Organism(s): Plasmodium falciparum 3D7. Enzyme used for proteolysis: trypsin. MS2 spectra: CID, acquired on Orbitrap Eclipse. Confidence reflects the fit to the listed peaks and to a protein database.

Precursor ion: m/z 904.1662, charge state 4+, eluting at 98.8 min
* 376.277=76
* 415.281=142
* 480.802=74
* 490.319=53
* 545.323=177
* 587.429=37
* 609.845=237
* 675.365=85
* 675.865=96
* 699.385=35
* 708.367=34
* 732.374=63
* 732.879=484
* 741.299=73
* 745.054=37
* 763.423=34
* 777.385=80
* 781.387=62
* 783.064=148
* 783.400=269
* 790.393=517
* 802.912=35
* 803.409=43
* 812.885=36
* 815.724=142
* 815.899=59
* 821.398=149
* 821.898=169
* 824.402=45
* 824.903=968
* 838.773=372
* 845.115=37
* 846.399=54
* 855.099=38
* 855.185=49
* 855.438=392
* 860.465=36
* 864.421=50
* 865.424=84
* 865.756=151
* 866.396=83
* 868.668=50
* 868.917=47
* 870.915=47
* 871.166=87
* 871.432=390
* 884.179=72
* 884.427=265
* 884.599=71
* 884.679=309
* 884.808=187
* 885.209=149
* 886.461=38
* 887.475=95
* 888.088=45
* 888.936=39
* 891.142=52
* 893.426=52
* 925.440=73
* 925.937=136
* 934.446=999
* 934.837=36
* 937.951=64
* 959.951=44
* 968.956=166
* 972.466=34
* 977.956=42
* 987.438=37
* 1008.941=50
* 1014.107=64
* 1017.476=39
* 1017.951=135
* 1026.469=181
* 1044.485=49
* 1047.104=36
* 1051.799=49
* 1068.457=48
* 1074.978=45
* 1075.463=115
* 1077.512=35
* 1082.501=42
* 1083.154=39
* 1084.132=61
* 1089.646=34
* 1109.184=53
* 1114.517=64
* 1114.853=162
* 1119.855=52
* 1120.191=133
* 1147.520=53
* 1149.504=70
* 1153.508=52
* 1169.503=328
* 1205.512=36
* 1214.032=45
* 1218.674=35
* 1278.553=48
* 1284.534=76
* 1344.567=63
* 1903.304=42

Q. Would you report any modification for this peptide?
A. Reportable modification: yes; a TMT 6/10/11-plex tag on the N-terminus, a TMT 6/10/11-plex tag on K1, phosphorylation on S10, a TMT 6/10/11-plex tag on K13 and carbamidomethylation on C20.

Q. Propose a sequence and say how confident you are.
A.
1. (tmt)-K(tmt)LEMEEMDDS(ph)PEK(tmt)DTNNVNC(cam)YER | 99%

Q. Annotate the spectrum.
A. b3²⁺ 415.281, b4²⁺ 480.802, b5²⁺ 545.323, b1 587.429, b6²⁺ 609.845, b7²⁺ 675.365, b7²⁺+i 675.865, internal-PEK(tmt)D 699.385, b8²⁺ 732.879, y5 741.299, b13³⁺ 777.385, b9-H2O²⁺ 781.387, b9²⁺ 790.393, y11-NH3²⁺ 812.885, b14³⁺ 815.724, y11²⁺ 821.398, y11²⁺+i 821.898, b10-H3PO4²⁺ 824.903, b17³⁺ 925.440, y13-NH3²⁺ 925.937, y13²⁺ 934.446, b12-H3PO4²⁺ 937.951, y14-H3PO4²⁺ 968.956, y14-H2O²⁺ 1008.941, y14²⁺ 1017.951, y15-H3PO4²⁺ 1026.469, y8 1068.457, y15²⁺ 1075.463, b5 1089.646, y17-H3PO4²⁺ 1149.504, y9 1169.503, y18-H3PO4²⁺ 1214.032, b6 1218.674, y19-H3PO4²⁺ 1278.553, y10 1284.534